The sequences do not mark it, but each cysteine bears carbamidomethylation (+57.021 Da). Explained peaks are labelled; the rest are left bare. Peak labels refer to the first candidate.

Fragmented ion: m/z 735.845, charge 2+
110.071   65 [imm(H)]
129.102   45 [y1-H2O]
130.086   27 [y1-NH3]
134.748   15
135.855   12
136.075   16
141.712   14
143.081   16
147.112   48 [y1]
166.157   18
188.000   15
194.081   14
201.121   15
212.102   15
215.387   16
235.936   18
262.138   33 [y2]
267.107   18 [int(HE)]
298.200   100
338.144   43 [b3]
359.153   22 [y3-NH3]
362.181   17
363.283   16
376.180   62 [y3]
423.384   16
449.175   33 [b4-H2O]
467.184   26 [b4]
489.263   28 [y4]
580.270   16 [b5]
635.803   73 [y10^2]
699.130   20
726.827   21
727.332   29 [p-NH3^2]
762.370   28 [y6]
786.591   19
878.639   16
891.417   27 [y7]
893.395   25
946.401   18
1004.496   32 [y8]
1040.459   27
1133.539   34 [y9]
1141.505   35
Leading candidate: EAHELESWINDK, very high, 99%
Mods: none | Formula: C64H95N17O23 | Matched intensity: 57% | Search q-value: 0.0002 | Measured neutral mass: 1469.675 Da

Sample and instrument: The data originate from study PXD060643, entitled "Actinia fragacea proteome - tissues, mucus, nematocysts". The material is from Actinia fragacea. Protein cleavage by trypsin. Which instrument? Q Exactive HF.